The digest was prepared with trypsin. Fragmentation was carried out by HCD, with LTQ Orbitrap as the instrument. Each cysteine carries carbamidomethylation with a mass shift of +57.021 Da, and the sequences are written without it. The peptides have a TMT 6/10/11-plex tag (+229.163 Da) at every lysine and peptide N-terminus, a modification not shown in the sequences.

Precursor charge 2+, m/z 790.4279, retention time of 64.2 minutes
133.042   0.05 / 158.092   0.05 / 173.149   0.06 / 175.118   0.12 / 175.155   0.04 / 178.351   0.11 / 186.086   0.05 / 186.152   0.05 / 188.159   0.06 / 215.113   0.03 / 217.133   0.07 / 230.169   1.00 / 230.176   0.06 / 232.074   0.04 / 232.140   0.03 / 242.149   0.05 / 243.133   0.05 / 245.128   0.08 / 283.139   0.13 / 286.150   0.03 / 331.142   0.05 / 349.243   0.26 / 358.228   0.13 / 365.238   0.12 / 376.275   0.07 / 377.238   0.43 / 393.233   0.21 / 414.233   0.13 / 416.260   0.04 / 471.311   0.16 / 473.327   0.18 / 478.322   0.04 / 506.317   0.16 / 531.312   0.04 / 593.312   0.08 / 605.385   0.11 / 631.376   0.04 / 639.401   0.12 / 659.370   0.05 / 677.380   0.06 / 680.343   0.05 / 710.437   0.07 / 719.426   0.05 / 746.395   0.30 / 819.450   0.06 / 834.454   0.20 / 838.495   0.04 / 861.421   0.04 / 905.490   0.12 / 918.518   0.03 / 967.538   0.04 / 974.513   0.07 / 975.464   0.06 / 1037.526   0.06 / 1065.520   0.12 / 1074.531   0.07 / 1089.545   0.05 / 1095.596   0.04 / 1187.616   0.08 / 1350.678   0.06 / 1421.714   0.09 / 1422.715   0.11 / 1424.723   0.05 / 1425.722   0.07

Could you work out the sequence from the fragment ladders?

For precursor m/z 790.4279 and charge 2+: neutral mass 1578.841 Da.

y ions: C-terminus first, starting mass water plus a proton (19.018):
y1 175.118: +156.100 = R
y2 232.140: +57.022 = G
y4 416.260: +184.120 = a mass that would fit A + L/I
y? 746.395: +330.135 = a gap (residues unknown)
y? 861.421: +115.026 = D
y? 975.464: +114.043 = N
y? 1074.531: +99.067 = V
y? 1187.616: +113.085 = L/I
MH+ - last y ion: 392.23 = Y with the terminal +229.16

Take a proton (1.007) as the start and read the b series from the N-terminus:
b1 393.233: +392.226 = Y with the terminal +229.16
b2 506.317: +113.084 = L/I
b3 605.385: +99.068 = V
b4 719.426: +114.041 = N
b5 834.454: +115.028 = D
b6 905.490: +71.036 = A
b7 1065.520: +160.030 = C(+57.02)

Between the cleavages of b 1065.520 and y 416.260, by the precursor mass: 99.08 = V

Sequence with mass gaps: YLVNDACV(184.120 Da)GR. L is written for L/I.

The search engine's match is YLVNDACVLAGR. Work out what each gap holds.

184.120 = LA (calculated 184.121)
The peptide's calculated mass is 1578.839 Da.

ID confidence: 0.99
Peak assignments: imm. C(cam) (133.04) | y1-NH3+ (158.09) | y1+ (175.12) | y2-NH3+ (215.11) | cleaved tag (230.17) | y2+ (232.14) | LAG internal (242.15) | y3-NH3+ (286.15) | ACV internal (331.14) | a1+ (365.24) | b1+ (393.23) | y4+ (416.26) | a2+ (478.32) | b2+ (506.32) | b3+ (605.39) | b4+ (719.43) | y7+ (746.40) | b5+ (834.45) | y8+ (861.42) | b6+ (905.49) | y9+ (975.46) | a7+ (1037.53) | b7+ (1065.52) | y10+ (1074.53) | y11+ (1187.62)